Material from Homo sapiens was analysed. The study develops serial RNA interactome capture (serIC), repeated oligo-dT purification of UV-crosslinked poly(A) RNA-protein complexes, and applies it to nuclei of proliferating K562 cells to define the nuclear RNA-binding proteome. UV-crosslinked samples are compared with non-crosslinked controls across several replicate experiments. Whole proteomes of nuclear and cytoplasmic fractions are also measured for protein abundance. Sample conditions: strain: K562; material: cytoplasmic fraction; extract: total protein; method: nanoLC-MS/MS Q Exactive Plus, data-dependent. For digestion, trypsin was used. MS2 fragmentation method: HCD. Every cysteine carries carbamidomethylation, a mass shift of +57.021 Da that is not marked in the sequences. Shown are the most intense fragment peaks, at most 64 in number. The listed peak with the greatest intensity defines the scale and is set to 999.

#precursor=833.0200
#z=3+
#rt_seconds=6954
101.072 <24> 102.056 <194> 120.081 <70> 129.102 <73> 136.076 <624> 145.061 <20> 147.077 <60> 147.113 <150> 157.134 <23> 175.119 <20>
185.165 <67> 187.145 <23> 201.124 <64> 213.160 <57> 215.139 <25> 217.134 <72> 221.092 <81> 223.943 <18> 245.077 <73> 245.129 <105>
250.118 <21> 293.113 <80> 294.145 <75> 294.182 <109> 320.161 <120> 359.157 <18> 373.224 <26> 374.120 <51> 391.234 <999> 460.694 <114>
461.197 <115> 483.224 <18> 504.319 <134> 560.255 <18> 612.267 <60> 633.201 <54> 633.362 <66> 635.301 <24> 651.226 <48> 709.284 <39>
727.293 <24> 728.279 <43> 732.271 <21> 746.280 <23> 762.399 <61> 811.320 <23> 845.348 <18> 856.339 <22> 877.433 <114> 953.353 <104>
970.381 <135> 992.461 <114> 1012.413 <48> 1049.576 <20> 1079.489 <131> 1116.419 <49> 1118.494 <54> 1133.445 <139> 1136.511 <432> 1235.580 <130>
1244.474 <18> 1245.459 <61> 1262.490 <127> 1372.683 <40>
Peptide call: YGVYEDENYEVGSDDEEIPFK
Match probability: 99%
PTMs: none | Calculated mass: 2496.0493 Da | Mass error: -4.4 ppm | Explained intensity: 82% | Bonds covered: 19 of 20 | Stretches of unproven order: Y1-G2
Explained peaks: imm E (102.056), imm F (120.081), y1-H2O (129.102), imm Y (136.076), internal-GS (145.061), y1 (147.113), internal-PF-CO (217.134), b2 (221.092), internal-ED (245.077), internal-PF (245.129), internal-YE (293.113), y2 (294.182), b3 (320.161), internal-VGSD (359.157), y3-H2O (373.224), internal-EDE (374.120), y3 (391.234), b4 (483.224), y4 (504.319), b5 (612.267), y5 (633.362), b6-H2O (709.284), b6 (727.293), y6 (762.399), b7 (856.339), y7 (877.433), b8-NH3 (953.353), b8 (970.381), y8 (992.461), y9 (1079.489), b9-NH3 (1116.419), y10-H2O (1118.494), b9 (1133.445), y10 (1136.511), y11 (1235.580), b10-H2O (1244.474), b10-NH3 (1245.459), b10 (1262.490)